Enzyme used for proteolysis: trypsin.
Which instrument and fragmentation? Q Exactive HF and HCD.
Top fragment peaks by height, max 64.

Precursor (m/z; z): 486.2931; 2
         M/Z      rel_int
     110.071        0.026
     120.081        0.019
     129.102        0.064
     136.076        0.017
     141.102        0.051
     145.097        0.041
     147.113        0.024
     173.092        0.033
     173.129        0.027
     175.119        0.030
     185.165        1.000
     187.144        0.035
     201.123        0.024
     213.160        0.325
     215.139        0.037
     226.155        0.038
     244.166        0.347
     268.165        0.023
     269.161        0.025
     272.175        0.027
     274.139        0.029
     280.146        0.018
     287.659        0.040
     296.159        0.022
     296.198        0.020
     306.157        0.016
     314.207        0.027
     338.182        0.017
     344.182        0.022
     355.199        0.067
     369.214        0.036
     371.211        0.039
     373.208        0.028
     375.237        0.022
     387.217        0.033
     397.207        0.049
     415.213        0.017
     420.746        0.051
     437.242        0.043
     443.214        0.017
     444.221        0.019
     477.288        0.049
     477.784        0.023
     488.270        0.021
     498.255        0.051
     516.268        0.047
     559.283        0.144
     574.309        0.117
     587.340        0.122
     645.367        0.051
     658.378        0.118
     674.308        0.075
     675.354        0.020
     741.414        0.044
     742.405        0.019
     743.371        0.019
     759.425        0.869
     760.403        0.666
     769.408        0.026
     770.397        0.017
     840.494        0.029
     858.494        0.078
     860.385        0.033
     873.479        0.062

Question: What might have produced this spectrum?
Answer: LVTATLEPK
Confidence in the match: 0.99
Alternative assignments: n/a

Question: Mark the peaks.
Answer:
129.10,y(1)-H2O
145.10,internal TA-CO
147.11,y(1)
173.09,internal TA
173.13,internal VT-CO
185.17,a(2)
187.14,internal TL-CO
201.12,internal VT
213.16,b(2)
215.14,internal TL
226.16,y(2)-H2O
244.17,y(2)
274.14,internal TAT
296.20,b(3)-H2O
314.21,b(3)
344.18,internal TLE
355.20,y(3)-H2O
371.21,y(7)-H2O(2+)
373.21,y(3)
420.75,y(8)-H2O(2+)
477.29,p-H2O(2+)
477.78,p-NH3(2+)
587.34,y(5)
658.38,y(6)
741.41,y(7)-H2O
742.41,y(7)-NH3
759.43,y(7)
858.49,y(8)